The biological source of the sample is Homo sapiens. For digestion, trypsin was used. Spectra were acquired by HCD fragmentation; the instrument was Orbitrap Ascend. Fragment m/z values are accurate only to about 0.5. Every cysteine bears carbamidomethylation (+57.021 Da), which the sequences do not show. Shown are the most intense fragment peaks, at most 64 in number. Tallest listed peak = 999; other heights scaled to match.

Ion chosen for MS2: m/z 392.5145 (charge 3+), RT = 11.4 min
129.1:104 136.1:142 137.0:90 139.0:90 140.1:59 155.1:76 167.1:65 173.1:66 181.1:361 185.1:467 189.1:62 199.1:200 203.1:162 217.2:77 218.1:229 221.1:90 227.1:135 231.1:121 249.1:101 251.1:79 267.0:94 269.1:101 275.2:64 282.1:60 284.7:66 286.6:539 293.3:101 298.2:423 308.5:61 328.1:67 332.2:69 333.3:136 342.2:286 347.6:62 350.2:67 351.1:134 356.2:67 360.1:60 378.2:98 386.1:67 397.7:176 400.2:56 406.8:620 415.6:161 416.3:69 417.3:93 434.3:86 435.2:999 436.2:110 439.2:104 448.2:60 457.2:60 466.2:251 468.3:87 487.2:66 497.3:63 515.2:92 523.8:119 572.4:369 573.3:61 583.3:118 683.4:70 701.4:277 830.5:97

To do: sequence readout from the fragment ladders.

Precursor neutral mass is 1174.522 Da (m/z 392.5145, charge state 3+).

Here is the y series, read from the C-terminus and starting from water plus a proton (19.018):
y 185.1: +166.1 = an unassigned stretch
y 298.2: +113.1 = L/I
y 435.2: +137.0 = H
y 572.4: +137.2 = H
y 701.4: +129.0 = E
y 830.5: +129.1 = E
From the final y ion to the full peptide (MH+): 345.0 = an unassigned stretch

Together the steps give {345.0}EEHHL{166.1}, with each open stretch written as its mass. Each L may be isoleucine.

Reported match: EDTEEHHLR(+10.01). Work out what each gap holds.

EDT weighs 345.117, for the gap of 345.0.
R(+10.01) weighs 166.109, for the gap of 166.1.
Calculated mass 1174.524 Da; observed 1174.522 Da.

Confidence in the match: 0.99
Peak labels:
mz,ion
167.1,y1-H2O
185.1,y1
217.2,a2
227.1,b2-H2O
286.6,y4++
298.2,y2
328.1,b3-H2O
351.1,y5++
406.8,y6-H2O++
415.6,y6++
417.3,y3-H2O
435.2,y3
436.2,y3 isotope
466.2,y7++
487.2,b8-H2O++
523.8,y8++
572.4,y4
573.3,y4 isotope
683.4,y5-H2O
701.4,y5
830.5,y6